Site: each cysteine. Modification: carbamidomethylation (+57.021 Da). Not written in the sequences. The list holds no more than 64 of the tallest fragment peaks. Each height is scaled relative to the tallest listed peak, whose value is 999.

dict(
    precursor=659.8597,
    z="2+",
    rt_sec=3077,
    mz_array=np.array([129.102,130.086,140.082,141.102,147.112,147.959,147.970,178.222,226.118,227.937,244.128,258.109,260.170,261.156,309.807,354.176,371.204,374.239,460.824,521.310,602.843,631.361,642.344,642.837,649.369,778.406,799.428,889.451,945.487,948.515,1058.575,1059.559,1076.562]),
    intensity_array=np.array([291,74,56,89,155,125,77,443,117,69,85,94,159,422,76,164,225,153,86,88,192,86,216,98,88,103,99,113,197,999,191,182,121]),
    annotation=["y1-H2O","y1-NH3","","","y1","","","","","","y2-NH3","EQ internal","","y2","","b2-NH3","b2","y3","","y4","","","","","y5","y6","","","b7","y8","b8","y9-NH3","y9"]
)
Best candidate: K[GG]QGLEQFINK [0.99]
Modifications: a diglycine remnant of ubiquitin on K1 | Theoretical neutral mass: 1317.7041 Da | Error: +0.6 ppm | Bonds covered: 8 of 9 | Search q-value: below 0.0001 | Residues whose order the peaks leave open: G3-L4

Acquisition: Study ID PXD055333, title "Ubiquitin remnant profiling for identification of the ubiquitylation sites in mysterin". organism=Homo sapiens. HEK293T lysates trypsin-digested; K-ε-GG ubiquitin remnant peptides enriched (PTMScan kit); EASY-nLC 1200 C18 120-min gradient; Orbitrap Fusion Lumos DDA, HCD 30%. Experimental condition: strain: HEK293T; material: cells; genotype: mysterin RING finger mutant (H4014N) overexpression; extract: K-ε-GG ubiquitin remnant peptide enrichment. The peptides come from proteins digested with trypsin. Fragment spectra were generated by HCD and measured on Orbitrap Fusion Lumos.